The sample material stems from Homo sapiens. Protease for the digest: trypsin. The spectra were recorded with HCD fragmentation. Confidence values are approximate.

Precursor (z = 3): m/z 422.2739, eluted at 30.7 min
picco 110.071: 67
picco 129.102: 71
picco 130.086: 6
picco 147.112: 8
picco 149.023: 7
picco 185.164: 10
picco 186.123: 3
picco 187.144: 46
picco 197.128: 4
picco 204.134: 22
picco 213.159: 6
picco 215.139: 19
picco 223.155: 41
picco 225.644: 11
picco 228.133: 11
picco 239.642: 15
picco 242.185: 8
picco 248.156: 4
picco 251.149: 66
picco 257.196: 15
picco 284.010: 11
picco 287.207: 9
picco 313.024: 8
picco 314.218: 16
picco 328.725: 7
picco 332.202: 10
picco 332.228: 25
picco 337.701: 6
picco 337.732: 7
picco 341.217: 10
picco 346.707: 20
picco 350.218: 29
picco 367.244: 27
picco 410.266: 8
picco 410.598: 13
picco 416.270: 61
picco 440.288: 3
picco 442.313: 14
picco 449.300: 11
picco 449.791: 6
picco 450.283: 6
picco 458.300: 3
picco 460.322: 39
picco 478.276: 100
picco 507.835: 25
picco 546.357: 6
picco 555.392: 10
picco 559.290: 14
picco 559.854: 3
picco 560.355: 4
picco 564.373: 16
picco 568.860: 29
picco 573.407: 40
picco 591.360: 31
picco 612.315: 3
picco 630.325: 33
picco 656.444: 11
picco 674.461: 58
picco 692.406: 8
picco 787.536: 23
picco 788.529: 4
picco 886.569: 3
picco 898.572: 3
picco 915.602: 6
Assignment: HLVQITIKKGK, 0.99
Modified residues: none
Elemental formula: C58H105N17O14
Precursor mass error: -2.2 ppm
Share of listed intensity explained: 83%
Bond coverage: 10 of 10
Protein's organism: Homo sapiens
Measured neutral mass: 1263.800 Da
Order not shown by the fragments: none
Fragment assignments: 110.071 imm H, 129.102 y1-H2O, 130.086 y1-NH3, 147.112 y1, 185.164 internal-LV-CO, 186.123 y2-H2O, 187.144 internal-IT-CO, 197.128 internal-IT-H2O, 204.134 y2, 213.159 internal-LV, 215.139 internal-IT, 223.155 a2, 228.133 internal-VQ, 239.642 b4(2+), 242.185 internal-IK, 251.149 b2, 257.196 internal-KK, 287.207 y5(2+), 314.218 y3-H2O, 328.725 y6-H2O(2+), 332.228 y3, 337.701 b6-H2O(2+), 337.732 y6(2+), 341.217 internal-LVQ, 346.707 b6(2+), 350.218 b3, 416.270 precursor-H2O(3+), 442.313 y4-H2O, 449.300 y8-H2O(2+), 449.791 y8-NH3(2+), 450.283 a4, 458.300 y8(2+), 460.322 y4, 478.276 b4, 507.835 y9(2+), 559.854 b10(2+), 560.355 b10(2+) 13C, 564.373 y10(2+), 573.407 y5, 591.360 b5, 656.444 y6-H2O, 674.461 y6, 692.406 b6, 787.536 y7, 898.572 y8-NH3, 915.602 y8